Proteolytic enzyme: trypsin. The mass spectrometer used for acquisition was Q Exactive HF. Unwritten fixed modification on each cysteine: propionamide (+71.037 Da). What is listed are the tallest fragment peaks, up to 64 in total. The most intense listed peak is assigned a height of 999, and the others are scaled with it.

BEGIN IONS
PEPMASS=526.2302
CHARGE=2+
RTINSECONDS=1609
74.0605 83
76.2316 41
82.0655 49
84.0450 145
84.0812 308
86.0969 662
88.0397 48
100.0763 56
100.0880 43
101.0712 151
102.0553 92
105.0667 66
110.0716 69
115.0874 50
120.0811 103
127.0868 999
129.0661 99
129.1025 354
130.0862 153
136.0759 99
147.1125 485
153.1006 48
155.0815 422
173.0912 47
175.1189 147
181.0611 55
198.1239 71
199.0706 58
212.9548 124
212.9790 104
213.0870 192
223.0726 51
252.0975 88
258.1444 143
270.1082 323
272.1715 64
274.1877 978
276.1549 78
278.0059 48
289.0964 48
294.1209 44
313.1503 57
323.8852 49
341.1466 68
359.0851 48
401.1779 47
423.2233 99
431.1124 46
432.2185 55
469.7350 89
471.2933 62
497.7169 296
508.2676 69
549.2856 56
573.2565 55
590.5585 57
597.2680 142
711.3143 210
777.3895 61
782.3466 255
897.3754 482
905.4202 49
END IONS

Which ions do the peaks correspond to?
147.1125 [y1], 276.1549 [y2], 423.2233 [y3], 597.2680 [y4], 711.3143 [y5], 782.3466 [y6], 897.3754 [y7], 497.7169 [y8²⁺], 155.0815 [b2], 270.1082 [b3], 341.1466 [b4], 129.1025 [y1-H2O], 130.0862 [y1-NH3], 258.1444 [y2-H2O], 252.0975 [b3-H2O], 127.0868 [a2], 313.1503 [a4], 213.0870 [int. PD], 289.0964 [int. NC], 84.0450 [imm. E-H2O], 84.0812 [imm. K-NH3], 88.0397 [imm. D], 102.0553 [imm. E], 120.0811 [imm. F]

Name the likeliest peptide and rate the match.
1) GPDANCFEK: 99%

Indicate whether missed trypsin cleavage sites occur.
There are none.